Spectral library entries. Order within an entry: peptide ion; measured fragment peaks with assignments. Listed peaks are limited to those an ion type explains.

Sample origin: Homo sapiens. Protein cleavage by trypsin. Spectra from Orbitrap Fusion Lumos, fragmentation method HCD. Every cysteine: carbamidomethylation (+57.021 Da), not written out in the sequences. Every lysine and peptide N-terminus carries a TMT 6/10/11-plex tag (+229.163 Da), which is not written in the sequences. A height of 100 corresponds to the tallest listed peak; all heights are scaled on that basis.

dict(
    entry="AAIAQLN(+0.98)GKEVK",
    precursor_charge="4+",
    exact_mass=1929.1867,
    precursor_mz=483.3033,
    peaks={200.102: (3, "internal AQ"), 230.170: (23, "whole tag"), 294.182: (3, "y3-NH3 2+"), 301.207: (9, "b1"), 344.250: (5, "a2"), 372.245: (46, "b2"), 376.276: (25, "y1"), 457.334: (9, "a3"), 475.345: (8, "y2"), 481.326: (5, "y4 2+"), 485.329: (81, "b3"), 487.310: (3, "internal KE"), 509.837: (53, "y5 2+"), 530.315: (4, "internal N(+0.98)GK"), 556.366: (47, "b4"), 558.345: (5, "y6-H2O 2+"), 558.839: (9, "y6-NH3 2+"), 567.350: (100, "y6 2+"), 586.377: (3, "y3-H2O"), 604.384: (5, "y3"), 614.886: (3, "y7-H2O 2+"), 623.892: (42, "y7 2+"), 656.427: (5, "a5"), 659.360: (3, "internal N(+0.98)GKE"), 679.409: (14, "y8-NH3 2+"), 684.424: (32, "b5")}
)
Posterior probability: 99%

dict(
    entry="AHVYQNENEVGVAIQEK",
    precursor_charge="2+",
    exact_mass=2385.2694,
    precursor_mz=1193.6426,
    peaks={230.170: (60, "whole tag"), 273.209: (17, "a1"), 301.208: (25, "b1"), 376.275: (42, "y1"), 438.267: (100, "b2"), 509.334: (24, "a3"), 537.335: (76, "b3"), 633.375: (30, "y3"), 700.399: (30, "b4"), 746.456: (27, "y4"), 817.497: (41, "y5"), 828.464: (25, "b5"), 942.489: (16, "b6"), 973.581: (56, "y7"), 1072.674: (18, "y8"), 1185.118: (34, "precursor-NH3 2+")}
)
Posterior probability: 99%